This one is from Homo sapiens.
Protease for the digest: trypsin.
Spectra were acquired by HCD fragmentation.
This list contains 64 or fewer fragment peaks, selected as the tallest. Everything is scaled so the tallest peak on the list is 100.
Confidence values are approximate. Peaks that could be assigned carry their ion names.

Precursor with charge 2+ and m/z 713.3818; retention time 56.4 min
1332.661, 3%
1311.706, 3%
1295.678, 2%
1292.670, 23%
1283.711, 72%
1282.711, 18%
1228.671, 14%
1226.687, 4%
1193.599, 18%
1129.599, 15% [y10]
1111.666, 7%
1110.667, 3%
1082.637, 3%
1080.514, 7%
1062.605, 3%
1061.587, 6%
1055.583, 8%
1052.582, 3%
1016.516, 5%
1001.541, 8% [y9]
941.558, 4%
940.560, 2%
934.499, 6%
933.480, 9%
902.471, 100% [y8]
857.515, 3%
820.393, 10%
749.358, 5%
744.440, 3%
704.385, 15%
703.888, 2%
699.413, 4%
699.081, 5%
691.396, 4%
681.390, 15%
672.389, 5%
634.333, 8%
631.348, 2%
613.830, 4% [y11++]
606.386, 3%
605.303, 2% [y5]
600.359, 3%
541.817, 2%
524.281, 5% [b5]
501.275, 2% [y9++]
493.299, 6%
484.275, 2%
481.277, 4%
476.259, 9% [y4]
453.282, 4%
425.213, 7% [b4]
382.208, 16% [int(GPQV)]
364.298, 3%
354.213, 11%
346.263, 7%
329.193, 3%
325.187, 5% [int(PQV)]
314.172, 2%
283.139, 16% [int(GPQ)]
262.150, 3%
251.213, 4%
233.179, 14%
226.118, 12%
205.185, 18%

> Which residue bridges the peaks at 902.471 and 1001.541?
The spacing comes out at 99.070. That corresponds to valine (V), residue mass 99.068.

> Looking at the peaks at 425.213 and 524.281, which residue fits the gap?
The difference is 99.068, which corresponds to valine (V), residue mass 99.068.

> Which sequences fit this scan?
[Carbamyl]-VGPQVPLSEPGFR
Reliability: 90%

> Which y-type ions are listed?
y4, y5, y8, y9, y10 and y11.

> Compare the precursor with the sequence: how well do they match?
From the calculated m/z, 713.3779, an error of +5.5 ppm follows.

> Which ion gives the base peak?
The peak at m/z 902.471 is y8: the last 8 residues (PLSEPGFR), charge 1+.

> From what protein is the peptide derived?
Epidermal growth factor receptor kinase substrate 8-like protein 2 (EPS8L2, Q9H6S3), residues 224 to 236.